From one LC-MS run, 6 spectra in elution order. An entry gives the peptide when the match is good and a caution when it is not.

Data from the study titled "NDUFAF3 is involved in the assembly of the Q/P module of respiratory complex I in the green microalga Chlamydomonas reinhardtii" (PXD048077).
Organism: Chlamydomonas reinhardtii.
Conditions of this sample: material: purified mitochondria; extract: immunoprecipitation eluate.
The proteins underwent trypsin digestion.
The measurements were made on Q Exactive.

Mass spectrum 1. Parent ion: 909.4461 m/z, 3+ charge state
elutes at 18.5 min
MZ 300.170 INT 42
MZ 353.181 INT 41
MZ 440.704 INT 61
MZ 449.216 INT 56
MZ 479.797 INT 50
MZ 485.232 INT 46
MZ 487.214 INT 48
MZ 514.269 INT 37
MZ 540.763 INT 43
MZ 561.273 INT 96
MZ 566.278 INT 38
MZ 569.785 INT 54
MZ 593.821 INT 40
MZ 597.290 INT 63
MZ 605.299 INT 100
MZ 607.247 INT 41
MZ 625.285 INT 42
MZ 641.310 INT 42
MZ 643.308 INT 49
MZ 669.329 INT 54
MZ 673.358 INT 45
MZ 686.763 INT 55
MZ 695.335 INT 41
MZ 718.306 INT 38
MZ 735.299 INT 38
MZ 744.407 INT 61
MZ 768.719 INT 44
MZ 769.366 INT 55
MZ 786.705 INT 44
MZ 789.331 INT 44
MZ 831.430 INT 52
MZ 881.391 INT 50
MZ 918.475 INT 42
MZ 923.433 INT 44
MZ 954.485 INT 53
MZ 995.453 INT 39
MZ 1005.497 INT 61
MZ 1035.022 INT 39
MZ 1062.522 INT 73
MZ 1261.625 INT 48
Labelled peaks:
673.36: y7+
744.41: y8+ +A
831.43: y9+ +S
918.48: y10+ +S
1005.50: y11+ +S
1062.52: y12+ +G
1261.63: y15+ +AGA
695.34: y17++ +AG
641.31: b5+
769.37: b6+ +Q
1035.02: y25-NH3++
Ranking:
- QQQQQQQAAVAAGAGAGAGSSSAADAAAVR, probability 90%
Modifications: none | Monoisotopic mass: 2725.3128 Da | Matched intensity: 28% | Bonds covered: 10 of 29 | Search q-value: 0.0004

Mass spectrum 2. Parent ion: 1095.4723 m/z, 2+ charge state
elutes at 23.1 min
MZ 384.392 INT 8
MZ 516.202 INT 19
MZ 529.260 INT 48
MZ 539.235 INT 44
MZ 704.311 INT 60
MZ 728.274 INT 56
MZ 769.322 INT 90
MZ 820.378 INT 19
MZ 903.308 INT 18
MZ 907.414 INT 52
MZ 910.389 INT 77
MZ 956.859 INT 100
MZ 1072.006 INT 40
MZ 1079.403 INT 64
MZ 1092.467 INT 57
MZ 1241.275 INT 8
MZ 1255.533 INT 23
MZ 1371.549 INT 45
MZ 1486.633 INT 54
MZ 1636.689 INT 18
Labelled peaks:
820.38: y10+
907.41: y11+ +S
1255.53: y15+
1486.63: y18+ +GSS
910.39: y20++ +WF
704.31: b8+
539.24: b7-H2O+
Ranking:
- AAGGGGWFGSSSSSSSSGSDAGAGAK, probability 60%

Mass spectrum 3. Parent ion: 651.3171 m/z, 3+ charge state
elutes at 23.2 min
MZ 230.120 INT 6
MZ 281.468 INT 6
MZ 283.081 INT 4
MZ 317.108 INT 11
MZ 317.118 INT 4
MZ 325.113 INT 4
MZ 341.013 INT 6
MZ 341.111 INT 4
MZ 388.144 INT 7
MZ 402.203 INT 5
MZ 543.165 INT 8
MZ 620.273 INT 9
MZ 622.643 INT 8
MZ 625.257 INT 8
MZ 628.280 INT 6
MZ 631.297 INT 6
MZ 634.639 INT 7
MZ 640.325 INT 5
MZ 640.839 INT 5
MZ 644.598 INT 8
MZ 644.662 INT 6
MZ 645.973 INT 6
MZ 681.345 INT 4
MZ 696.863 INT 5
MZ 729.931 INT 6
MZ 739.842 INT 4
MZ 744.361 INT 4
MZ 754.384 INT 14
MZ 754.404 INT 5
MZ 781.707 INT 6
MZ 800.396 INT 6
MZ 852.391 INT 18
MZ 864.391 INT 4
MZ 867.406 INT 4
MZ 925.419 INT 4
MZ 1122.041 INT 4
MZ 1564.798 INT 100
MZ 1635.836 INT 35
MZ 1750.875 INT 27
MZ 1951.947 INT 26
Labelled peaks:
852.39: y7+
640.33: y11++
754.38: y13++ +DL
1564.80: y14+ +G
1635.84: y15+ +A
1750.88: y16+ +D
317.11: b3+ +SND
388.14: b4+ +A
867.41: y16-NH3++
543.17: b6-NH3+
Ranking:
- SNDAGDLVVTKGDQYDVR, probability 90%
Modifications: none | Monoisotopic mass: 1950.9283 Da | Matched intensity: 55% | Bonds covered: 6 of 17 | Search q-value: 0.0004

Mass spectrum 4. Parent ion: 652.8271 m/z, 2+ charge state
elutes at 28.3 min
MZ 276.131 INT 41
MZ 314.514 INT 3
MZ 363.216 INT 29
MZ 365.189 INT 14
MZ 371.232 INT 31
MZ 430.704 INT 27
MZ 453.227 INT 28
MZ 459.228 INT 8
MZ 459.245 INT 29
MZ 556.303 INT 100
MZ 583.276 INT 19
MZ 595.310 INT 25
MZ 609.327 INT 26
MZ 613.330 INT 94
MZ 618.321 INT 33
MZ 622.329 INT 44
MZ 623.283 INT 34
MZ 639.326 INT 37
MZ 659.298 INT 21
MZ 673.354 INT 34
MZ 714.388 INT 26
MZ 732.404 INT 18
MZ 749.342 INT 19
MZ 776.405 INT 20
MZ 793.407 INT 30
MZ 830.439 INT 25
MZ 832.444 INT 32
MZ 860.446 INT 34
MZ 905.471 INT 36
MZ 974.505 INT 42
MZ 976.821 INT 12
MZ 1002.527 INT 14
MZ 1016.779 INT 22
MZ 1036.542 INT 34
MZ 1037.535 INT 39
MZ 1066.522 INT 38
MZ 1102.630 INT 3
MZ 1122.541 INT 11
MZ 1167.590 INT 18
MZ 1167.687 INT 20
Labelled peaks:
556.30: y6+
613.33: y7+ +G
776.41: y8+ +Y
1036.54: y10+ +LF
1167.59: y11+ +M
749.34: b6+
595.31: y7-H2O+
453.23: y9-H2O++
Ranking:
- HMLFYGPPGTGK, probability 90%
Modifications: none | Monoisotopic mass: 1303.6383 Da | Matched intensity: 29% | Bonds covered: 5 of 11 | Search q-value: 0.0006

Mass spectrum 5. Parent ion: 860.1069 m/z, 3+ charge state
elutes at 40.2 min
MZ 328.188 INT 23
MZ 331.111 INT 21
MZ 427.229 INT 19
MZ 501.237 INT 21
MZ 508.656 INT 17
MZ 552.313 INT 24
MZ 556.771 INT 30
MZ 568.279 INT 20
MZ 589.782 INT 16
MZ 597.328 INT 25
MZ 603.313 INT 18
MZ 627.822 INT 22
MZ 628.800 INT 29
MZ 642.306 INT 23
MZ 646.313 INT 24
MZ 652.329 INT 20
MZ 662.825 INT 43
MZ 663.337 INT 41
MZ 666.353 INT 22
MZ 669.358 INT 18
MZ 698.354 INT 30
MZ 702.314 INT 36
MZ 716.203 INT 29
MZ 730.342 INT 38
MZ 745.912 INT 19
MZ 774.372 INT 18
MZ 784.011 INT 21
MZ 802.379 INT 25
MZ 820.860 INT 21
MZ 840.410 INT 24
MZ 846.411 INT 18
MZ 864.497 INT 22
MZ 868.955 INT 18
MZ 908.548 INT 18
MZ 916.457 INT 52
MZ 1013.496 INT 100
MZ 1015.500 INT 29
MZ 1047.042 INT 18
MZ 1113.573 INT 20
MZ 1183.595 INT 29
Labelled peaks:
646.31: y8+
774.37: y10+ +GA
1013.50: y13+ +PAA
1183.60: y15+ +AV
627.82: y16++ +A
663.34: y17++ +A
730.34: b7+
Ranking:
- MAELDAVAAAAPAAAAAVPAAGAAEGGGGAK, probability 90%
Modifications: none | Monoisotopic mass: 2577.2857 Da | Matched intensity: 26% | Bonds covered: 7 of 30 | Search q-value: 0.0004

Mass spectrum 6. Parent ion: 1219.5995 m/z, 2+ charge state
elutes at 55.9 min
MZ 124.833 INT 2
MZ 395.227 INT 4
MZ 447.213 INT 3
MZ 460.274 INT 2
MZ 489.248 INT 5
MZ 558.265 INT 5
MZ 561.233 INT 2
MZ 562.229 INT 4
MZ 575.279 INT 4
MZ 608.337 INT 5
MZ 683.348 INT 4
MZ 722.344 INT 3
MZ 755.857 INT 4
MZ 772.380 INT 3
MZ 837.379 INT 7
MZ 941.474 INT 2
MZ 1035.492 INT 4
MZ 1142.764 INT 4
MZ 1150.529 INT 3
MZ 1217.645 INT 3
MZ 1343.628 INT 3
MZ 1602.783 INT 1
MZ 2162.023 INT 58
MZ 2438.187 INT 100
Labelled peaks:
460.27: y4+
1035.49: y9+
1150.53: y10+ +D
2162.02: y21+
575.28: b6+
722.34: b7+ +F
837.38: b8+ +D
Ranking:
- LYPGGSFDPLGLADDPDTFAELK, probability 90%
Modifications: none | Monoisotopic mass: 2437.1689 Da | Matched intensity: 34% | Bonds covered: 7 of 22 | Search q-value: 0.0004